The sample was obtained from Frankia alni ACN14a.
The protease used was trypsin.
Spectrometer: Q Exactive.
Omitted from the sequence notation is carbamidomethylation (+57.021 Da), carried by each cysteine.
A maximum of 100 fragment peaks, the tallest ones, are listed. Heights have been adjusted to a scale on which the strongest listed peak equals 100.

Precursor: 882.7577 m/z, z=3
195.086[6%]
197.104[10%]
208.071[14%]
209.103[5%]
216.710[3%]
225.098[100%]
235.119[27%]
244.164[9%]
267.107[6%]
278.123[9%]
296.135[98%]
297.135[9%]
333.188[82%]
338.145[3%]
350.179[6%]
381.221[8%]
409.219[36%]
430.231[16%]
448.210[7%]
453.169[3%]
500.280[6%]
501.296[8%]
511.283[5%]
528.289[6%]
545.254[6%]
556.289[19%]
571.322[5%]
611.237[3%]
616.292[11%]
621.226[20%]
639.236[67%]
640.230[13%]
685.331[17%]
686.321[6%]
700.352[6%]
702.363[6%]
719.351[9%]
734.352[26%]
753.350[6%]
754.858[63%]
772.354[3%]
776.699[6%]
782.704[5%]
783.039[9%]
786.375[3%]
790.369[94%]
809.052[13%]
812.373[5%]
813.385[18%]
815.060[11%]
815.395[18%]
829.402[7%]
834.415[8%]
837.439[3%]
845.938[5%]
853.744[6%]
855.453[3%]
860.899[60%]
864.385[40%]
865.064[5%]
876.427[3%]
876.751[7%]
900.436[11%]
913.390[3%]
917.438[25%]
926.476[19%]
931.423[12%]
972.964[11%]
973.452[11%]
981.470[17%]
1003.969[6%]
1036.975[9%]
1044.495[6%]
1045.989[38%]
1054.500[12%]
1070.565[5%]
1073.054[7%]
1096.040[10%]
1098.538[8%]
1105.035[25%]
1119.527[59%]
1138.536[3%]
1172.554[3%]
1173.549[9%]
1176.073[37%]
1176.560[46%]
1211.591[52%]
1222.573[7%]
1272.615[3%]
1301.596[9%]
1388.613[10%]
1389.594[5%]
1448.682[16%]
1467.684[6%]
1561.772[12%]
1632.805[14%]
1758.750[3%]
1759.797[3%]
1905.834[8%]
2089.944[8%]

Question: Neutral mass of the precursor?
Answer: From (m/z − 1.00728) × 3 we get 2645.251 Da.

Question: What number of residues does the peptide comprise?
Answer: It contains 25 residues.

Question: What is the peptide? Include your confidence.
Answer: SHALFEQLPDGGYAVRDPGSTN[Deamidated]GTR (confidence 98%)

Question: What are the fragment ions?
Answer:
mz,ion
197.104,a2
209.103,internal HA
225.098,b2
278.123,b3-H2O
296.135,b3
333.188,y3
409.219,b4
448.210,y4
528.289,a5
556.289,b5
685.331,b6
754.858,y15 2+
772.354,y8-H2O
790.369,y8
812.373,y16 2+
813.385,b7
853.744,y24 3+
860.899,y17 2+
876.751,p-H2O 3+
917.438,y18 2+
926.476,b8
972.964,y19-NH3 2+
981.470,y19 2+
1036.975,y20-H2O 2+
1045.989,y20 2+
1119.527,y21 2+
1176.073,y22 2+
1211.591,y23 2+